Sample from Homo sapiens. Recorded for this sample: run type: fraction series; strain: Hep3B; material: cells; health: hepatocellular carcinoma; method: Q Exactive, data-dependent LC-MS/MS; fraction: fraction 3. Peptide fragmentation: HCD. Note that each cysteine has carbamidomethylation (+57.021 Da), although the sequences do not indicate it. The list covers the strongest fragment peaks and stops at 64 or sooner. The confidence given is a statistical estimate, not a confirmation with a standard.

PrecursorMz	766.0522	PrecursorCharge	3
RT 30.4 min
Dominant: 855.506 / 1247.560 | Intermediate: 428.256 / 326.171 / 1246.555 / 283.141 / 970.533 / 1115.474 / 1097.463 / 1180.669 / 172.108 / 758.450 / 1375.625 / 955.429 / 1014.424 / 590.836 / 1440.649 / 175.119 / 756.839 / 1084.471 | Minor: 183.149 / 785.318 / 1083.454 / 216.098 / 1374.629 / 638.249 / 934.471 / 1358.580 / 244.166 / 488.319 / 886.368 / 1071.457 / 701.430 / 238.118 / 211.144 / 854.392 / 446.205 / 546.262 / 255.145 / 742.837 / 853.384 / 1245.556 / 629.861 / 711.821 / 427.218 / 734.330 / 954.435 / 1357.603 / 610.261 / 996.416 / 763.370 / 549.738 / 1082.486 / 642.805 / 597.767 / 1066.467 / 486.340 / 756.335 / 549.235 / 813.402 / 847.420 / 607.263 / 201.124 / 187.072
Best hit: GEQADHFTQTPLDPGSQVLVR with an M+1 precursor 0.90
Theoretical neutral mass: 2294.1291 Da
Matched intensity: 58%
Bond coverage: 12 of 20
Protein's organism: Homo sapiens
Neutral mass: 2295.135 Da (M+1 peak)
What each peak is: 175.119 -> y1, 486.340 -> y4, 701.430 -> y6, 758.450 -> y7, 855.506 -> y8, 428.256 -> y8++, 970.533 -> y9, 1180.669 -> y11, 590.836 -> y11++, 187.072 -> b2, 638.249 -> b6, 785.318 -> b7, 886.368 -> b8, 1014.424 -> b9, 1115.474 -> b10, 1440.649 -> b13, 996.416 -> b9-H2O, 1097.463 -> b10-H2O, 549.235 -> b10-H2O++, 597.767 -> b11-H2O++, 711.821 -> b13-H2O++, 610.261 -> a6, 183.149 -> int PL-CO, 211.144 -> int PL, 216.098 -> int SQ, 326.171 -> int PLD, 427.218 -> int TPLD, 549.738 -> b10-H2O++ iso1